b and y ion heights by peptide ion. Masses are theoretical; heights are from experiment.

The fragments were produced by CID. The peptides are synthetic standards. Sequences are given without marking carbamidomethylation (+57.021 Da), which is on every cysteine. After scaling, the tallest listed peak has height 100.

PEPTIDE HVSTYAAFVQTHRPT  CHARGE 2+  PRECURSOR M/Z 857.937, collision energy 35
- 373.22[4] y3
- 425.21[2] b4
- 493.26[1] y8(2+)
- 510.28[11] y4
- 528.78[2] y9(2+)
- 552.78[2] b10(2+)
- 564.30[2] y10(2+)
- 588.28[5] b5
- 611.33[11] y5
- 645.83[1] y11(2+)
- 659.31[7] b6
- 671.83[2] b12(2+)
- 696.36[3] y12(2+)
- 730.35[11] b7
- 739.38[74] y6
- 749.88[58] b13(2+)
- 789.41[38] y14(2+)
- 798.41[100] b14(2+)
- 838.45[14] y7
- 877.42[5] b8
- 976.49[10] b9
- 985.52[11] y8
- 1056.56[13] y9
- 1104.55[7] b10
- 1127.60[13] y10
- 1205.59[4] b11
- 1290.66[4] y11
- 1342.65[2] b12
- 1391.71[3] y12
- 1478.74[18] y13
- 1498.76[3] b13

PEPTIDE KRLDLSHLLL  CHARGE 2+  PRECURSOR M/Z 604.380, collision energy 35
- 245.19[3] y2
- 358.27[2] y3
- 425.75[6] b7(2+)
- 482.29[61] b8(2+)
- 495.33[3] y4
- 513.31[6] b4
- 538.83[100] b9(2+)
- 540.33[5] y9(2+)
- 582.36[8] y5
- 626.40[3] b5
- 695.45[3] y6
- 713.43[1] b6
- 850.49[4] b7
- 963.57[5] b8

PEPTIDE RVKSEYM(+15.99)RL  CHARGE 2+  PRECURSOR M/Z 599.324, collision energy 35
- 288.20[1] y2
- 384.27[4] b3
- 435.24[5] y3
- 455.73[4] b7(2+)
- 471.30[3] b4
- 521.27[12] y8(2+)
- 533.78[100] b8(2+)
- 598.30[1] y4
- 763.41[3] b6
- 814.38[7] y6
- 910.45[4] b7
- 942.47[4] y7
- 1041.54[11] y8

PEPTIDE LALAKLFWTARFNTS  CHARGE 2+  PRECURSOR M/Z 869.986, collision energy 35
- 298.21[12] b3
- 369.25[9] b4
- 398.70[3] y7(2+)
- 468.21[6] y4
- 472.29[4] b8(2+)
- 497.34[34] b5
- 522.82[4] b9(2+)
- 558.33[3] b10(2+)
- 565.27[6] y9(2+)
- 610.43[78] b6
- 624.31[28] y5
- 636.38[12] b11(2+)
- 685.86[16] y11(2+)
- 695.35[39] y6
- 709.92[15] b12(2+)
- 721.38[21] y12(2+)
- 757.50[75] b7
- 766.94[37] b13(2+)
- 777.92[13] y13(2+)
- 796.39[51] y7
- 813.44[58] y14(2+)
- 817.46[69] b14(2+)
- 943.58[22] b8
- 982.47[67] y8
- 1044.62[16] b9
- 1115.66[12] b10
- 1129.54[100] y9
- 1242.63[75] y10
- 1271.76[19] b11
- 1370.72[12] y11
- 1418.83[4] b12
- 1441.76[4] y12

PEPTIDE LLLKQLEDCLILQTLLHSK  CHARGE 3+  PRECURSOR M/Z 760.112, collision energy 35
- 227.18[8] b2
- 234.14[8] y2
- 242.65[7] y4(2+)
- 340.26[6] b3
- 355.25[3] b6(2+)
- 371.20[22] y3
- 413.74[3] y7(2+)
- 419.77[2] b7(2+)
- 468.35[6] b4
- 470.28[12] y8(2+)
- 477.29[3] b8(2+)
- 484.29[28] y4
- 526.83[11] y9(2+)
- 557.30[18] b9(2+)
- 583.37[8] y10(2+)
- 596.41[17] b5
- 597.37[27] y5
- 613.84[25] b10(2+)
- 663.38[16] y11(2+)
- 670.39[18] b11(2+)
- 698.42[53] y6
- 709.50[16] b6
- 720.90[11] y12(2+)
- 785.42[14] y13(2+)
- 790.96[5] b13(2+)
- 826.48[52] y7
- 838.54[14] b7
- 841.48[31] b14(2+)
- 898.02[25] b15(2+)
- 905.99[51] y15(2+)
- 939.56[100] y8
- 953.57[14] b8
- 954.57[12] b16(2+)
- 970.04[51] y16(2+)
- 1023.10[27] b17(2+)
- 1026.58[56] y17(2+)
- 1052.65[38] y9
- 1066.61[17] b18(2+)
- 1083.12[3] y18(2+)
- 1113.60[25] b9
- 1165.73[5] y10
- 1226.68[33] b10
- 1325.76[3] y11
- 1339.77[20] b11
- 1440.79[1] y12
- 1452.85[6] b12
- 1580.91[1] b13

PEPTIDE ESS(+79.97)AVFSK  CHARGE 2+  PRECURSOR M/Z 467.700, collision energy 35
- 147.11[5] y1
- 217.08[2] b2
- 234.14[29] y2
- 276.16[1] y5(2+)
- 359.66[2] y6(2+)
- 381.21[100] y3
- 403.18[2] y7(2+)
- 455.12[1] b4
- 480.28[20] y4
- 551.32[4] y5
- 554.19[3] b5
- 718.32[4] y6
- 788.29[2] b7
- 805.35[1] y7

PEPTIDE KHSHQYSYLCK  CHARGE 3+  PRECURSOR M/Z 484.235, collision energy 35
- 245.63[3] b4(2+)
- 266.16[2] b2
- 292.15[2] y4(2+)
- 307.14[5] y2
- 309.66[8] b5(2+)
- 335.67[5] y5(2+)
- 353.19[2] b3
- 391.19[15] b6(2+)
- 417.20[4] y6(2+)
- 420.23[6] y3
- 434.71[7] b7(2+)
- 490.25[4] b4
- 516.24[4] b8(2+)
- 549.76[8] y8(2+)
- 572.78[5] b9(2+)
- 583.29[8] y4
- 593.27[18] y9(2+)
- 652.80[39] b10(2+)
- 661.80[100] y10(2+)
- 670.32[20] y5
- 833.39[11] y6
- 961.44[3] y7
- 1098.50[4] y8

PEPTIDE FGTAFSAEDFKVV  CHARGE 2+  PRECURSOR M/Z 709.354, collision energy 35
- 345.25[5] y3
- 377.18[3] b4
- 492.32[5] y4
- 524.25[5] b5
- 556.78[8] y10(2+)
- 601.28[11] b11(2+)
- 607.34[11] y5
- 611.28[8] b6
- 635.82[45] y12(2+)
- 650.81[100] b12(2+)
- 682.32[11] b7
- 736.39[5] y6
- 807.42[8] y7
- 811.36[5] b8
- 894.46[13] y8
- 926.39[8] b9
- 1041.53[11] y9
- 1073.46[11] b10
- 1201.55[18] b11
- 1300.62[3] b12

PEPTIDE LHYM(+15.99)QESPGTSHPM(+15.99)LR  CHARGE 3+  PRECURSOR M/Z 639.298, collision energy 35
- 251.15[22] b2
- 335.18[1] y5(2+)
- 378.69[2] y6(2+)
- 414.21[8] b3
- 429.22[1] y7(2+)
- 435.24[1] y3
- 453.19[1] b7(2+)
- 457.73[1] y8(2+)
- 501.72[1] b8(2+)
- 506.26[18] y9(2+)
- 530.23[1] b9(2+)
- 532.29[24] y4
- 549.77[14] y10(2+)
- 561.25[4] b4
- 580.76[10] b10(2+)
- 614.29[4] y11(2+)
- 624.27[1] b11(2+)
- 669.35[16] y5
- 678.32[8] y12(2+)
- 689.31[3] b5
- 692.80[9] b12(2+)
- 751.84[16] y13(2+)
- 756.38[4] y6
- 814.85[1] b14(2+)
- 818.35[7] b6
- 833.37[100] y14(2+)
- 857.43[2] y7
- 871.39[2] b15(2+)
- 905.38[8] b7
- 914.45[3] y8
- 1011.50[7] y9
- 1098.54[3] y10
- 1247.54[1] b11

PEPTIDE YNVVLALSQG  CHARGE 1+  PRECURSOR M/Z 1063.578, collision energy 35
- 475.25[2] y5
- 476.25[2] b4
- 588.34[9] y6
- 589.33[9] b5
- 660.37[25] b6
- 687.40[5] y7
- 773.46[84] b7
- 786.47[7] y8
- 860.49[49] b8
- 988.55[100] b9